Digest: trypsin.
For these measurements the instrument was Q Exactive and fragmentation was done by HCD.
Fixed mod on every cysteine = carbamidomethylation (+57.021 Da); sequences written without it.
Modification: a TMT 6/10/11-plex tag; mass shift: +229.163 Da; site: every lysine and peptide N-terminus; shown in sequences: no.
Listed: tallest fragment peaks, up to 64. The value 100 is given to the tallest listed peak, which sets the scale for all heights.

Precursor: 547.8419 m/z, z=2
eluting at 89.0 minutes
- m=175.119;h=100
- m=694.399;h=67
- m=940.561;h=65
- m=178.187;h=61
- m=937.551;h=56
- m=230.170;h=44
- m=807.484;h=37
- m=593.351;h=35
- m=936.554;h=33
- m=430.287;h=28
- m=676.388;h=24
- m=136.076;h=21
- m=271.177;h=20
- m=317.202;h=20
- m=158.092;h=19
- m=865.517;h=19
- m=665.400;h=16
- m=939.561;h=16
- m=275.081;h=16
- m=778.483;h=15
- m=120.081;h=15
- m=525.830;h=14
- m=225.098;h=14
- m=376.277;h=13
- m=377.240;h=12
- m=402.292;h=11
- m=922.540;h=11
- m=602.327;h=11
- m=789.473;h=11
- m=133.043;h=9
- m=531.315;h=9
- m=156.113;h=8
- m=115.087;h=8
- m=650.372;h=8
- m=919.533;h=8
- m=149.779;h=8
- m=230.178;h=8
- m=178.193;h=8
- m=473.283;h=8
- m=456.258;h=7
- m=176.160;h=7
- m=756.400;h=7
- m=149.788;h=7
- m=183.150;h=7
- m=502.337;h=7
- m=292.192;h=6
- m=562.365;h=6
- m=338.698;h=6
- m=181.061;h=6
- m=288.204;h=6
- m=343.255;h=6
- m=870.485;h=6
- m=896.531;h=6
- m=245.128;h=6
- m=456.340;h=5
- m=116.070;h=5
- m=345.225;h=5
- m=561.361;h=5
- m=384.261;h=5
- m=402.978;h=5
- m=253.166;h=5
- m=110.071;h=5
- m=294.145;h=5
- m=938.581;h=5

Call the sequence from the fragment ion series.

Neutral precursor mass: 1093.669 Da, from m/z 547.8419 at charge 2+.

y ions in order from the C-terminus, measured from water plus a proton (19.018):
y1 175.119: +156.101 = R
y2 288.204: +113.085 = L/I
y4 502.337: +214.133 = maybe L/I + T; order not shown
y5 665.400: +163.063 = Y
y6 778.483: +113.083 = L/I
Beyond the last y ion, up to the whole peptide (MH+): 316.19 = S with the terminal +229.16

The b ions, taken from the N-terminus, build up from a proton (1.007):
b1 317.202: +316.195 = S with the terminal +229.16
b2 430.287: +113.085 = L/I
b3 593.351: +163.064 = Y
b4 694.399: +101.048 = T
b5 807.484: +113.085 = L/I
The whole peptide (MH+ - H2O) lies 269.18 above the last b ion, matching maybe L/I + R; order not shown

The assignment is SIYTLLR, and calculation gives its mass as 1093.670 Da. These steps cannot tell L from I.

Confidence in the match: secure
Assignments: {"y1": 175.119, "y2": 288.204, "y4": 502.337, "y5": 665.400, "y6": 778.483, "b1": 317.202, "b2": 430.287, "b3": 593.351, "b4": 694.399, "b5": 807.484, "y1-NH3": 158.092, "y2-NH3": 271.177, "y3-NH3": 384.261, "b4-H2O": 676.388, "b5-H2O": 789.473, "a2": 402.292, "Imm-Y": 136.076, "whole tag": 230.170}